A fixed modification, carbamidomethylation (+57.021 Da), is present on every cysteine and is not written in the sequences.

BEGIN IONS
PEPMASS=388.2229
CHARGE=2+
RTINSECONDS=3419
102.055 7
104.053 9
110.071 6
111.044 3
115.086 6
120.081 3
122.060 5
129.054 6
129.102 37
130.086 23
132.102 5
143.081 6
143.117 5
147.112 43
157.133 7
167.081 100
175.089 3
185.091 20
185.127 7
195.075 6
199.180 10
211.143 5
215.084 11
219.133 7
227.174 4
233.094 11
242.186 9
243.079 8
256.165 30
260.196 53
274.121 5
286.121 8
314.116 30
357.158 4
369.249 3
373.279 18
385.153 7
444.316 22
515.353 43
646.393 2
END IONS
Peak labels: 147.112: y1 +K; 260.196: y2 +L; 373.279: y3 +I; 444.316: y4 +A; 515.353: y5 +A; 646.393: y6 +M; 129.102: y1-H2O; 130.086: y1-NH3; 242.186: y2-H2O; 243.079: b2-H2O; 314.116: b3-H2O; 385.153: b4-H2O; 102.055: a1; 233.094: a2; 115.086: int(AA-CO); 143.081: int(AA); 157.133: int(AI-CO); 185.127: int(AI); 199.180: int(IL-CO); 227.174: int(IL); 256.165: int(AAI); 274.121: int(MAA); 369.249: int(AAIL); 104.053: immonium M
Best match: EMAAILK
How sure: 99%
Modified residues: none; Chemical formula: C34H62N8O10S; Calculated mass: 774.4310 Da; Explained intensity: 67%; Order not shown by the fragments: none

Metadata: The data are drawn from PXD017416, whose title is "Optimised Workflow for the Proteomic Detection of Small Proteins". Sample species: Bacillus subtilis subsp. subtilis str. 168. Recorded for this sample: strain: 168 trp+; material: cells (intracellular proteins); extract: Lys-C digest; method: Q Exactive, HCD. Fragmentation by HCD.